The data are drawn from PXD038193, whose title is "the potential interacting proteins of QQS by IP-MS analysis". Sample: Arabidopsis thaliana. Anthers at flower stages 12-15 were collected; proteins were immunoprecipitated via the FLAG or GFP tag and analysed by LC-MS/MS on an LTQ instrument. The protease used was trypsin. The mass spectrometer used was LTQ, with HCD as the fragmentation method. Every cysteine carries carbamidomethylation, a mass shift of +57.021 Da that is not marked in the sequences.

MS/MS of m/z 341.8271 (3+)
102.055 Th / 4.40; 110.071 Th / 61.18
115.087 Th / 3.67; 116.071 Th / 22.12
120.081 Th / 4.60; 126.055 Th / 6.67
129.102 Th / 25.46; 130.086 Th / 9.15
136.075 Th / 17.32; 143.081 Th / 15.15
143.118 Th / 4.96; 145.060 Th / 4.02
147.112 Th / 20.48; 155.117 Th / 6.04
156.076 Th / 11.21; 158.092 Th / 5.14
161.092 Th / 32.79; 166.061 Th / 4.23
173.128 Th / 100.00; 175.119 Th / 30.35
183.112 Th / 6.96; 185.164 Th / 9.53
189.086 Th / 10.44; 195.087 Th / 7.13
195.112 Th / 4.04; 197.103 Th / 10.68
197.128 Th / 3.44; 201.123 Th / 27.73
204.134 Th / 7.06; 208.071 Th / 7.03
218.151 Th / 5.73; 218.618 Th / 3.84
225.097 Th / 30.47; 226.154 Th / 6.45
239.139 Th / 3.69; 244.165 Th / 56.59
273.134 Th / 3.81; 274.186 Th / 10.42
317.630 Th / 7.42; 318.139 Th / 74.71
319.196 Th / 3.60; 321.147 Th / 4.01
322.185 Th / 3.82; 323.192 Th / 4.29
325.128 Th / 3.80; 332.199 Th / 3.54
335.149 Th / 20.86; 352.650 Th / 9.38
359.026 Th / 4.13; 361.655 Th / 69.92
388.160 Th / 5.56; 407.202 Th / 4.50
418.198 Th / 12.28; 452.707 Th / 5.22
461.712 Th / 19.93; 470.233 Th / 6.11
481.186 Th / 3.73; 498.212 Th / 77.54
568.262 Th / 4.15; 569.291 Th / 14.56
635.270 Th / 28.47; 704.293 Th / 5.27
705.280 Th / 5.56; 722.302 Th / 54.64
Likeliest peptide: TSLSHYCR
Match confidence: 99%
Mods: only the fixed ones | Molecular formula: C42H66N14O14S | Precursor error: -0.9 ppm | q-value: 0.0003 | Species: Arabidopsis thaliana | Precursor neutral mass: 1022.459 Da | Specificity: one end was not made by the enzyme | Order not shown by the fragments: none
Peak identities: [(173.128, "internal SL-CO"), (498.212, "y3"), (318.139, "y4^2"), (361.655, "y5^2"), (110.071, "imm(H)"), (722.302, "y5"), (161.092, "a2"), (225.097, "internal SH"), (175.119, "y1"), (635.270, "y4"), (201.123, "internal SL"), (335.149, "y2"), (461.712, "y7^2"), (136.075, "imm(Y)"), (418.198, "y6^2"), (197.103, "internal SH-CO"), (189.086, "b2"), (352.650, "y5-H2O^2"), (183.112, "internal SL-H2O"), (705.280, "y5-NH3"), (388.160, "internal SHY"), (704.293, "y5-H2O"), (452.707, "y7-H2O^2"), (158.092, "y1-NH3"), (481.186, "y3-NH3")]